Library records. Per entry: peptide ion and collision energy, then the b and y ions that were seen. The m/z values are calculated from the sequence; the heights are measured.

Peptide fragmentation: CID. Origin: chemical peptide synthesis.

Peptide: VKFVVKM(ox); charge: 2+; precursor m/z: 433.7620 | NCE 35
mz[166.05] = 6 y1
mz[228.17] = 25 b2
mz[294.15] = 7 y2
mz[375.24] = 11 b3
mz[384.23] = 18 y6(2+)
mz[393.22] = 12 y3
mz[474.31] = 8 b4
mz[492.29] = 15 y4
mz[573.38] = 6 b5
mz[639.35] = 100 y5
mz[701.47] = 8 b6
mz[767.45] = 1 y6

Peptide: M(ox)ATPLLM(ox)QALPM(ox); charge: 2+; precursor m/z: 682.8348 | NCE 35
mz[219.08] = 3 b2
mz[263.11] = 75 y2
mz[320.13] = 7 b3
mz[376.19] = 12 y3
mz[417.18] = 2 b4
mz[447.23] = 5 y4
mz[530.26] = 6 b5
mz[575.29] = 15 y5
mz[643.35] = 19 b6
mz[722.32] = 15 y6
mz[790.38] = 12 b7
mz[835.41] = 8 y7
mz[918.44] = 4 b8
mz[989.48] = 12 b9
mz[1045.54] = 17 y9
mz[1102.56] = 100 b10
mz[1199.62] = 9 b11

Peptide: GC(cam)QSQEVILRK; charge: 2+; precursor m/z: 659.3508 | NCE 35
mz[218.06] = 11 b2
mz[303.21] = 36 y2
mz[314.73] = 7 y5(2+)
mz[346.12] = 11 b3
mz[416.30] = 64 y3
mz[433.15] = 11 b4
mz[443.28] = 4 y7(2+)
mz[486.80] = 7 y8(2+)
mz[529.38] = 100 y4
mz[550.82] = 39 y9(2+)
mz[561.21] = 7 b5
mz[586.30] = 21 b10(2+)
mz[628.45] = 79 y5
mz[630.84] = 21 y10(2+)
mz[690.25] = 11 b6
mz[757.49] = 61 y6
mz[789.32] = 25 b7
mz[885.55] = 43 y7
mz[902.40] = 21 b8
mz[972.58] = 79 y8
mz[1015.49] = 18 b9
mz[1100.64] = 32 y9
mz[1171.59] = 32 b10

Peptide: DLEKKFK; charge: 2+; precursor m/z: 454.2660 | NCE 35
mz[147.11] = 7 y1
mz[229.12] = 5 b2
mz[243.63] = 2 b4(2+)
mz[294.18] = 4 y2
mz[340.21] = 2 y5(2+)
mz[358.16] = 6 b3
mz[381.21] = 3 b6(2+)
mz[396.75] = 100 y6(2+)
mz[422.28] = 17 y3
mz[486.26] = 2 b4
mz[550.37] = 9 y4
mz[614.35] = 5 b5
mz[679.41] = 10 y5
mz[761.42] = 10 b6
mz[792.50] = 2 y6

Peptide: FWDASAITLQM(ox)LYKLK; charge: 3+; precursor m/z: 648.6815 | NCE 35
mz[334.15] = 11 b2
mz[449.18] = 2 b3
mz[633.88] = 1 y10(2+)
mz[669.40] = 1 y11(2+)
mz[712.91] = 5 y12(2+)
mz[748.43] = 11 y13(2+)
mz[805.94] = 100 y14(2+)
mz[899.47] = 14 b15(2+)

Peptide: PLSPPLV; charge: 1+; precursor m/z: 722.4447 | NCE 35
mz[211.14] = 2 b2
mz[328.22] = 8 y3
mz[395.23] = 7 b4
mz[425.28] = 100 y4
mz[512.31] = 29 y5
mz[605.37] = 21 b6

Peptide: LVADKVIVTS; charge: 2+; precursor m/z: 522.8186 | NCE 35
mz[207.10] = 26 y2
mz[213.16] = 35 b2
mz[284.20] = 3 b3
mz[306.17] = 14 y3
mz[399.22] = 5 b4
mz[419.25] = 7 y4
mz[466.28] = 4 y9(2+)
mz[470.30] = 70 b9(2+)
mz[527.32] = 2 b5
mz[626.39] = 11 b6
mz[646.41] = 3 y6
mz[739.47] = 37 b7
mz[761.44] = 7 y7
mz[832.48] = 100 y8
mz[838.54] = 62 b8
mz[931.55] = 2 y9
mz[939.59] = 7 b9

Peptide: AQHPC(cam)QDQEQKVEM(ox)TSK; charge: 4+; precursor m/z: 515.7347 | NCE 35
mz[200.10] = 2 b2
mz[297.63] = 2 b5(2+)
mz[306.14] = 4 y5(2+)
mz[335.19] = 1 y3
mz[337.16] = 21 b3
mz[355.67] = 3 y6(2+)
mz[361.66] = 6 b6(2+)
mz[419.72] = 20 y7(2+)
mz[434.21] = 2 b4
mz[446.88] = 3 y11(3+)
mz[450.87] = 2 b11(3+)
mz[482.23] = 4 y4
mz[483.20] = 7 b8(2+)
mz[483.75] = 32 y8(2+)
mz[489.56] = 8 y12(3+)
mz[526.90] = 2 b13(3+)
mz[542.91] = 2 y13(3+)
mz[548.27] = 16 y9(2+)
mz[575.26] = 100 y14(3+)
mz[594.25] = 6 b5
mz[609.60] = 3 b15(3+)
mz[611.27] = 6 y5
mz[612.30] = 28 y10(2+)
mz[620.95] = 23 y15(3+)
mz[638.61] = 4 b16(3+)
mz[663.63] = 11 y16(3+)
mz[669.81] = 18 y11(2+)
mz[675.80] = 3 b11(2+)
mz[710.34] = 4 y6
mz[722.30] = 4 b6
mz[725.33] = 5 b12(2+)
mz[733.84] = 9 y12(2+)
mz[789.85] = 1 b13(2+)
mz[813.86] = 1 y13(2+)
mz[837.33] = 2 b7
mz[838.43] = 2 y7
mz[862.38] = 1 y14(2+)

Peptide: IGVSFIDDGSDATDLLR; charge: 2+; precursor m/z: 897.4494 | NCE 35
mz[357.21] = 2 b4
mz[401.29] = 9 y3
mz[504.28] = 12 b5
mz[516.31] = 11 y4
mz[617.36] = 18 y5
mz[645.81] = 6 y12(2+)
mz[688.40] = 23 y6
mz[719.35] = 4 y13(2+)
mz[732.39] = 16 b7
mz[762.86] = 9 y14(2+)
mz[803.43] = 20 y7
mz[812.40] = 13 y15(2+)
mz[840.91] = 8 y16(2+)
mz[847.42] = 21 b8
mz[890.46] = 7 y8
mz[947.48] = 40 y9
mz[991.47] = 7 b10
mz[1062.51] = 39 y10
mz[1106.50] = 13 b11
mz[1177.54] = 100 b12
mz[1278.58] = 4 b13
mz[1290.62] = 46 y12
mz[1393.61] = 3 b14
mz[1437.69] = 15 y13
mz[1506.70] = 3 b15
mz[1524.72] = 16 y14
mz[1619.78] = 4 b16

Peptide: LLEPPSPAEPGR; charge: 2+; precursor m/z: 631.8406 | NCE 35
mz[227.18] = 3 b2
mz[329.19] = 12 y3
mz[356.22] = 3 b3
mz[405.71] = 3 y8(2+)
mz[454.24] = 100 y9(2+)
mz[458.24] = 1 y4
mz[518.76] = 8 y10(2+)
mz[626.33] = 4 y6
mz[810.41] = 3 y8
mz[907.46] = 17 y9
mz[934.49] = 6 b9
mz[1036.51] = 3 y10

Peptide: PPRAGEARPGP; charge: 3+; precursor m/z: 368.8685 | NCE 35
mz[270.14] = 1 y3
mz[304.66] = 2 b6(2+)
mz[351.21] = 6 b3
mz[418.23] = 3 b8(2+)
mz[426.25] = 2 y4
mz[455.75] = 2 y9(2+)
mz[466.76] = 3 b9(2+)
mz[495.27] = 3 b10(2+)
mz[497.28] = 3 y5
mz[504.27] = 100 y10(2+)

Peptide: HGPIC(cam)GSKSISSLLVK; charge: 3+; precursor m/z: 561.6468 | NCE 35
mz[195.09] = 13 b2
mz[246.18] = 8 y2
mz[323.71] = 3 y6(2+)
mz[355.16] = 2 b7(2+)
mz[359.27] = 5 y3
mz[380.25] = 1 y7(2+)
mz[405.22] = 14 b4
mz[419.21] = 3 b8(2+)
mz[423.77] = 2 y8(2+)
mz[462.72] = 34 b9(2+)
mz[472.35] = 5 y4
mz[487.82] = 10 y9(2+)
mz[519.26] = 7 b10(2+)
mz[531.33] = 10 y10(2+)
mz[565.26] = 4 b5
mz[606.30] = 7 b12(2+)
mz[622.28] = 9 b6
mz[639.86] = 9 y12(2+)
mz[646.41] = 31 y6
mz[662.84] = 15 b13(2+)
mz[696.40] = 5 y13(2+)
mz[709.31] = 29 b7
mz[719.38] = 22 b14(2+)
mz[744.93] = 84 y14(2+)
mz[759.50] = 24 y7
mz[768.91] = 14 b15(2+)
mz[773.44] = 100 y15(2+)
mz[837.40] = 11 b8
mz[846.53] = 43 y8
mz[974.62] = 4 y9
mz[1037.52] = 2 b10
mz[1118.68] = 2 y11
mz[1124.55] = 1 b11